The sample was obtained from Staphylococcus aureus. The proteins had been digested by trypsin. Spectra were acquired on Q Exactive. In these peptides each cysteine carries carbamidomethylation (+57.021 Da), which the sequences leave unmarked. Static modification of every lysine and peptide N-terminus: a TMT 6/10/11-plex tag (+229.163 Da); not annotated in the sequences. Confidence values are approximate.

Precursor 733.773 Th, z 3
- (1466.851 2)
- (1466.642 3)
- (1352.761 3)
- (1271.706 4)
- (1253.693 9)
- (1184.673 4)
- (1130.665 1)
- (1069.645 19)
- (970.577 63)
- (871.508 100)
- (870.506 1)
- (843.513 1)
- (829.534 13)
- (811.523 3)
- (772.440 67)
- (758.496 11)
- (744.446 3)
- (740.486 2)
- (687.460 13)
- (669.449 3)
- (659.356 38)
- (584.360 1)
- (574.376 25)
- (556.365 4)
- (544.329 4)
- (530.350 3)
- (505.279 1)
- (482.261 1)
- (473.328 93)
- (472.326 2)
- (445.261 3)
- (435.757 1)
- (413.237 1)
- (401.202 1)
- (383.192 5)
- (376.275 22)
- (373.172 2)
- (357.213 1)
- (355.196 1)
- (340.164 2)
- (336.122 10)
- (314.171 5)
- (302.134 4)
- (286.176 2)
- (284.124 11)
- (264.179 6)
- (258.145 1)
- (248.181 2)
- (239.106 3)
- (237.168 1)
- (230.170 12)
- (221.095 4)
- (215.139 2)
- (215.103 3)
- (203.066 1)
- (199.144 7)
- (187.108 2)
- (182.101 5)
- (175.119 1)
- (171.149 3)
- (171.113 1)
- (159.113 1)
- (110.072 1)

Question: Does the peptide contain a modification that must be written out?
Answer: Modifications to report: none.

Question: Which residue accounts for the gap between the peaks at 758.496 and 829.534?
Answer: The residue matching the gap of 71.038 is alanine (A), residue mass 71.037.

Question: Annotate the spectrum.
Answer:
376.275: y1
473.328: y2
237.168: y2(2+)
574.376: y3
687.460: y4
758.496: y5
829.534: y6
1130.665: y9
445.261: b3
544.329: b4
659.356: b5
772.440: b6
871.508: b7
970.577: b8
1069.645: b9
1184.673: b10
1271.706: b11
556.365: y3-18
669.449: y4-18
740.486: y5-18
811.523: y6-18
1253.693: b11-18
1352.761: b12-18
744.446: a6
843.513: a7
159.113: int SV-28
171.113: int AV
171.149: int VV-28
187.108: int SV
199.144: int VV
203.066: int DS
215.103: int VD
215.139: int LT
258.145: int SVA
284.124: int VDS-18
286.176: int ALT
302.134: int VDS
314.171: int VVD
357.213: int AALT
373.172: int DSVA
401.202: int VVDS
413.237: int VVVD
230.170: cleaved tag

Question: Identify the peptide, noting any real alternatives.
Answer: SGAVDIVVVDSVAALTPK, confident, 99%

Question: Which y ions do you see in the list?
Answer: y1, y2, y3, y4, y5, y6 and y9.